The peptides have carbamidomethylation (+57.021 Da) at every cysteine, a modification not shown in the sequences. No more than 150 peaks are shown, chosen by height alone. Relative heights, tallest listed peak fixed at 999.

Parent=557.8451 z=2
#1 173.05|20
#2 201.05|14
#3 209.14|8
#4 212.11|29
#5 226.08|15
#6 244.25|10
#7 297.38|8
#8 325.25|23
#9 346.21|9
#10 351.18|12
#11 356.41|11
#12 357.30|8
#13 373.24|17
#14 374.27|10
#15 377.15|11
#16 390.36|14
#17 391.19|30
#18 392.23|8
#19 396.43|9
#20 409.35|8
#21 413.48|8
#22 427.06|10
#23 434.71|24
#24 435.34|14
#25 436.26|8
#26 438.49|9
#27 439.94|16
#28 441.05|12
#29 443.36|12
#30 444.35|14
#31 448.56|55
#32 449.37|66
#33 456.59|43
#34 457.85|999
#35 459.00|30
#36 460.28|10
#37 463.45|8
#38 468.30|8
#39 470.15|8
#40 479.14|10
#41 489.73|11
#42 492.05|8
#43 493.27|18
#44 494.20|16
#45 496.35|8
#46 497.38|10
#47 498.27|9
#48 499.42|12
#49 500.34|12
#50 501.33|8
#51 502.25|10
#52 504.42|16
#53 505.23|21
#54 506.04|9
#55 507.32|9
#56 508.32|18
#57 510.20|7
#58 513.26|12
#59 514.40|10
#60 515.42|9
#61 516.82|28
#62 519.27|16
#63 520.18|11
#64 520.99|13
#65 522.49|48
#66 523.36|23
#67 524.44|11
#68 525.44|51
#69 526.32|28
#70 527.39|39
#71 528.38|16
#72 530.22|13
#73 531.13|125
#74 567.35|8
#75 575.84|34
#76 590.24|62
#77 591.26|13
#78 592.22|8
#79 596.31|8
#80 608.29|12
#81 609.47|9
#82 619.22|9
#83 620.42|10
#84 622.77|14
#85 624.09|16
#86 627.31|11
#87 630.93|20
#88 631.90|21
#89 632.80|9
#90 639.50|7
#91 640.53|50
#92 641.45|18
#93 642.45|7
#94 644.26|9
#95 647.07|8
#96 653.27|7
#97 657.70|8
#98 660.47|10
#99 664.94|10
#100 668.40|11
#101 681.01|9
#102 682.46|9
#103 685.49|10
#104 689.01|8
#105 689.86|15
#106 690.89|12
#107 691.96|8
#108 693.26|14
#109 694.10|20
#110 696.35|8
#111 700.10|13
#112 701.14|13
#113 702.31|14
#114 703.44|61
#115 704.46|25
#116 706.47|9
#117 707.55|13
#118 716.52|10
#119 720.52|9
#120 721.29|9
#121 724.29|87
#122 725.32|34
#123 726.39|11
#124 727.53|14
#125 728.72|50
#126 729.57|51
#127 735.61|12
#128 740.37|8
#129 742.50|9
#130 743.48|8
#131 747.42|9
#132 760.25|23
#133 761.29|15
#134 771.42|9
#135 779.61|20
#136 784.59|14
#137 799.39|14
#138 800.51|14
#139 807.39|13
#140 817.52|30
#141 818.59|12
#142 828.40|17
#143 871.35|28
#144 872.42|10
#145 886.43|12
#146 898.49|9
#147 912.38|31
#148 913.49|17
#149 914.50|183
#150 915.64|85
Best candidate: SIPNLAEVK(+8.01)K(+8.01)
How sure: firm
Mods: a heavy SILAC label on K9 and a heavy SILAC label on K10
Mass error: +2.5 ppm
Bonds covered: 4 of 9
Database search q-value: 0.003
Protein match: Protein deacetylase HDAC6 (HDAC6, Q9UBN7)
Neutral mass: 1113.676 Da
Order not fixed by the main ion series: S1-I2, L5-E7, V8-K10
Annotated peaks: 173.05 (a2), 457.85 (y8 2+), 703.44 (y6), 704.46 (y6 iso1), 725.32 (b7), 726.39 (b7 iso1), 817.52 (y7), 818.59 (y7 iso1), 914.50 (y8), 915.64 (y8 iso1)

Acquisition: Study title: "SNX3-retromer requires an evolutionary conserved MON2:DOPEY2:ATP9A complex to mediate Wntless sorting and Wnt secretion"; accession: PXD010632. Sample organism: Homo sapiens. SILAC-labelled (light/medium/heavy) RPE-1 cells lysed in NP40 buffer; GFP nanotrap immunoisolation; pooled beads eluted in LDS buffer; SDS-PAGE separation; LC-MS/MS on LTQ Orbitrap Velos. Recorded for this sample: strain: RPE-1; material: cell lysate; extract: GFP nanotrap immunoprecipitation; silac channels: GFP (light), GFP-SNX3 (medium), GFP-SNX12 (heavy). Protease for the digest: trypsin. How were the spectra acquired? On LTQ Orbitrap Velos, using CID. Fragments were measured at unit resolution, so match them within 0.5 m/z.